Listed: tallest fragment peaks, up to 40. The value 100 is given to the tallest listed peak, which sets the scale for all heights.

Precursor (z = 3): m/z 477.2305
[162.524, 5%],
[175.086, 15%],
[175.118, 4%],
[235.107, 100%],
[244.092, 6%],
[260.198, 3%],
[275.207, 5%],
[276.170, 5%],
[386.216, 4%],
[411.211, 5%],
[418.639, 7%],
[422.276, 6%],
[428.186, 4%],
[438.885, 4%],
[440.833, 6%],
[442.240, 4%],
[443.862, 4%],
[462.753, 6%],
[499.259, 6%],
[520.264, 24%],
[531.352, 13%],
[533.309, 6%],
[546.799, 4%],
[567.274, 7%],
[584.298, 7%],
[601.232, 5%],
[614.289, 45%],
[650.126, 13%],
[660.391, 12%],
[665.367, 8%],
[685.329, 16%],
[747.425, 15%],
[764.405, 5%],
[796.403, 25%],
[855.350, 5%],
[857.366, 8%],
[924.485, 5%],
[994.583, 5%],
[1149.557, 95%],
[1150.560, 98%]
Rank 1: DFQDKMDQFKK
Confidence in the match: 99%
Chemical formula: C63H96N16O20S
Precursor mass error: -0.8 ppm
Intensity explained: 64%
Bond coverage: 7 of 10
Observed mass: 1428.670 Da
Order not fixed by the main ion series: D1-F2, D7-Q8
Interpreted peaks: 275.207: y2 | 422.276: y3 | 665.367: y5 | 796.403: y6 | 924.485: y7 | 462.753: y7(2+) | 520.264: y8(2+) | 584.298: y9(2+) | 533.309: y4-NH3 | 1149.557: y9-H2O | 1150.560: y9-NH3 | 235.107: a2 | 244.092: int. QD | 276.170: int. FK
Apparently also in the isolation window: RDVAGDASESALLK (3+), giving 260.198: y2 | 442.240: b4 | 499.259: b5 | 531.352: y5 | 614.289: b6 | 660.391: y6 | 685.329: b7 | 747.425: y7

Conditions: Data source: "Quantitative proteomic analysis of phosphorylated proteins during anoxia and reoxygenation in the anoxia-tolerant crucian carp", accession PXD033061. Organism: Carassius carassius. Sample details: material: brain; extract: phosphopeptides (TiO2 enrichment). Peptides were produced with trypsin as the protease. Tandem mass spectra were obtained on Q Exactive.